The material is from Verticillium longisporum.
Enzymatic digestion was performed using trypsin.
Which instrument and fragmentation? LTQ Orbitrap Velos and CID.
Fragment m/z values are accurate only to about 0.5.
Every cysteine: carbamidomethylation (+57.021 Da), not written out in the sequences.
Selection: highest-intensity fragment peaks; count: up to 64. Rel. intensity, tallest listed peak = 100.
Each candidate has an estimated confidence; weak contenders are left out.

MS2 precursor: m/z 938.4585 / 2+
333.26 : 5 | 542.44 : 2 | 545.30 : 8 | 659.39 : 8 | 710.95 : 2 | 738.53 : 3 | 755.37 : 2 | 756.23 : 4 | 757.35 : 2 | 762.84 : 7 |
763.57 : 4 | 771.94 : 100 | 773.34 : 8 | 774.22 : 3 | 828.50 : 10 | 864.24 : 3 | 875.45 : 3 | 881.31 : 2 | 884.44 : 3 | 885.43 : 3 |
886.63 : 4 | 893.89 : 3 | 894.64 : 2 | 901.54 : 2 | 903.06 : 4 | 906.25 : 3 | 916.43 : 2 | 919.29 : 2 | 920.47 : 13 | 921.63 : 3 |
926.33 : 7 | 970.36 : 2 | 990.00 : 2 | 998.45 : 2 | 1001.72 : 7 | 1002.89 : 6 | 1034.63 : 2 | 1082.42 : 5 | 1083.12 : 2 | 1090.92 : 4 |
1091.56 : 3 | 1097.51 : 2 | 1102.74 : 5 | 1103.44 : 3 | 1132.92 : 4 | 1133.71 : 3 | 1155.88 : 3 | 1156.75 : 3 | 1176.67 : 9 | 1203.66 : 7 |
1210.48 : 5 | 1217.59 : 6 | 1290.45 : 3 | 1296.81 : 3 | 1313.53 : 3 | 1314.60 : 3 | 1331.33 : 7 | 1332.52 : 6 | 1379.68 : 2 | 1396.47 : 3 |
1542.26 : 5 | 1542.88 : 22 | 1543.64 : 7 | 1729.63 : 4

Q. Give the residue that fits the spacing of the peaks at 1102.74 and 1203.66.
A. The spacing comes out at 100.92. That corresponds to threonine (T), residue mass 101.05.

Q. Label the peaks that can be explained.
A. 333.26 -> y(2)+ | 545.30 -> y(4)+ | 659.39 -> y(5)+ | 755.37 -> y(6)-H2O+ | 771.94 -> y(13)++ | 773.34 -> y(6)+ | 774.22 -> y(6)+ iso1 | 828.50 -> y(14)++ | 875.45 -> b(8)+ | 886.63 -> y(7)+ | 1102.74 -> y(9)+ | 1103.44 -> b(10)+ | 1203.66 -> y(10)+ | 1217.59 -> b(11)+ | 1313.53 -> b(12)-H2O+ | 1542.88 -> y(13)+

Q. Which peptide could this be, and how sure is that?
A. GYIPLETTDLNNPDWK [almost certain]

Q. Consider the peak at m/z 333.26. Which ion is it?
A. m/z 333.26: y(2)+, the last 2 residues (WK), charge 1+.

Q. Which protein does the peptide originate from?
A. Endo-1,5-alpha-L-arabinanase A (BN1723_003413, A0A0G4LYW8), residues 377 to 392 (not unique: other genes encoding it, 1).

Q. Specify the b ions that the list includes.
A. b8, b10 and b11.